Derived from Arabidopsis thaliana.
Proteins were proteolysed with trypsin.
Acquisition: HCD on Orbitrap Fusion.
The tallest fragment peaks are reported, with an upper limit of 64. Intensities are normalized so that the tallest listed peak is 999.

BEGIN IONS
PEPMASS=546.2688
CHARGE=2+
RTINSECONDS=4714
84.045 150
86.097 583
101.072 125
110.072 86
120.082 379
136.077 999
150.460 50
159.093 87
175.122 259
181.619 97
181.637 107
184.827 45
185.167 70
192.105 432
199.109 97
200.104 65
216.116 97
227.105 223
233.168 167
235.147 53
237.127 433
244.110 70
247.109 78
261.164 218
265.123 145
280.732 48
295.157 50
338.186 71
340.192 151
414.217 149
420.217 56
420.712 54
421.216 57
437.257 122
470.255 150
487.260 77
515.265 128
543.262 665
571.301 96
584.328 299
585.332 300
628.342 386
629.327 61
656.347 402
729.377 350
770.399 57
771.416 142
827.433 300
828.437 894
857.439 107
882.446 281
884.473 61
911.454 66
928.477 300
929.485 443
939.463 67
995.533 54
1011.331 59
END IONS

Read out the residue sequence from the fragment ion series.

For the precursor at m/z 546.2688 in charge state 2+, the neutral mass is 1090.523 Da.

The y series is read from the C-terminus and starts from water plus a proton (19.018):
y1 175.122: +156.104 = R
y2 338.186: +163.064 = Y
y3 437.257: +99.071 = V
y4 584.328: +147.071 = F
y5 770.399: +186.071 = W
y6 827.433: +57.034 = G
y7 928.477: +101.044 = T
End of the y ladder to MH+: 163.05 = Y

YTGWFVYR matches; calculated mass 1090.524 Da.

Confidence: very strong, 99%
Assigned peaks:
  175.122 y1
  338.186 y2
  437.257 y3
  584.328 y4
  770.399 y5
  827.433 y6
  414.217 y6^2
  928.477 y7
  265.123 b2
  911.454 y7-NH3
  247.109 b2-H2O
  237.127 a2
  120.082 imm. F
  136.077 imm. Y
  159.093 imm. W